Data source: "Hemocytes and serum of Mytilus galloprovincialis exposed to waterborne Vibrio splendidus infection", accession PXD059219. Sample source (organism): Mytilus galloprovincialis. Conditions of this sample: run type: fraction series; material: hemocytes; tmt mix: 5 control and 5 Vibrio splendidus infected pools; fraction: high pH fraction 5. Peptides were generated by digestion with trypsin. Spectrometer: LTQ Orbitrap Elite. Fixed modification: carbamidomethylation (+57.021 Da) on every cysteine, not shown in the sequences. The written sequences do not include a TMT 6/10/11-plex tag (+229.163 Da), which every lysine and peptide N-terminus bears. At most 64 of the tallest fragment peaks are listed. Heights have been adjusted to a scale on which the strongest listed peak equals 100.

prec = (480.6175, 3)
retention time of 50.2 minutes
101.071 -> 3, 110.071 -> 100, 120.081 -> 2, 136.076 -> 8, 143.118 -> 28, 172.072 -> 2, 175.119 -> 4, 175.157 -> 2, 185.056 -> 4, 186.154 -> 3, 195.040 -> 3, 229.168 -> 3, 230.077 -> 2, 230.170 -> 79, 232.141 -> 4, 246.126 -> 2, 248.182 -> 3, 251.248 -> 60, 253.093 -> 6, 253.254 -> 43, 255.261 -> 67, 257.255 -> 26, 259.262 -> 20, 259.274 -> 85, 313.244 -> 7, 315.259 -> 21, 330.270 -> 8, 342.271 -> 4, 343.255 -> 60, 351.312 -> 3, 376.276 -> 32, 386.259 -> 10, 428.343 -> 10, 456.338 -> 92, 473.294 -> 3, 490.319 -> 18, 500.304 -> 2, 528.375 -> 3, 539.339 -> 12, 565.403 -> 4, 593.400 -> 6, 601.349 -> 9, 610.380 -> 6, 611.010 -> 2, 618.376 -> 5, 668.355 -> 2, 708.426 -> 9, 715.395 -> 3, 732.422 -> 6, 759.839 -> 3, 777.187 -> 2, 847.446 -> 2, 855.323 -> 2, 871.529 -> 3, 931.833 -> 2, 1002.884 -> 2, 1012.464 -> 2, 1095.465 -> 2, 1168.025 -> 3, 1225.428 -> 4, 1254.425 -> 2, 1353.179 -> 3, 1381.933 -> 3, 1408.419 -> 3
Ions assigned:
* 101.071 = imm. Q
* 110.071 = imm. H
* 230.077 = DN internal
* 230.170 = intact tag
* 253.093 = HD internal
* 315.259 = a1
* 343.255 = b1
* 376.276 = y1
* 428.343 = a2
* 456.338 = b2
* 473.294 = y2-17
* 490.319 = y2
* 565.403 = a3
* 593.400 = b3
* 601.349 = y3-17
* 618.376 = y3
* 708.426 = b4
* 715.395 = y4-17
* 732.422 = y4
* 847.446 = y5
ID: IIHDNQNK
Est. probability: 0.99
Mods: only the fixed ones
Precursor mass error: +0.6 ppm
Intensity explained: 50%
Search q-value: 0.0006
Protein match: Uncharacterized protein (MGAL_10B060904, A0A8B6ECQ5)
Residues: 528-535
Species: Mytilus galloprovincialis
Measured neutral mass: 1438.831 Da